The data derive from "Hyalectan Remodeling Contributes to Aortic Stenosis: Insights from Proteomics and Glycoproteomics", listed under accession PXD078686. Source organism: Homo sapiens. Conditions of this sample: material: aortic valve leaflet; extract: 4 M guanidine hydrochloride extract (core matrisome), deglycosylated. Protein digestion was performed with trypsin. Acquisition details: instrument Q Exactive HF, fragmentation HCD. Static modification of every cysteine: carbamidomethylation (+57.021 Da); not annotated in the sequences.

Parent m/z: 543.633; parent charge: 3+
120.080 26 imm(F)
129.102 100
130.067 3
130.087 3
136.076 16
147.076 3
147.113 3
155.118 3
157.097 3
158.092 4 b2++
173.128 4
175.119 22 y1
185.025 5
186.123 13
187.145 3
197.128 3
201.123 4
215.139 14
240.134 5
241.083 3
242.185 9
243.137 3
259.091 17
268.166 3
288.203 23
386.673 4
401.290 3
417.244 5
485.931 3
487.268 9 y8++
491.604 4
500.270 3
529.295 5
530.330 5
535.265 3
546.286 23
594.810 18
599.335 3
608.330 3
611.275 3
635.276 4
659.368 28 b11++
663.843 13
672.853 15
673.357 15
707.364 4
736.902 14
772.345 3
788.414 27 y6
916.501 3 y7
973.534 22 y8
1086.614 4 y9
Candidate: KWDILGKSLEFHR
How sure: 0.99
Matched intensity: 27%
Cleavages seen: 7 of 12
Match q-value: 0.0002
Protein's organism: Homo sapiens
Order taken from the database: K1-W2, D3-I4, S8-F11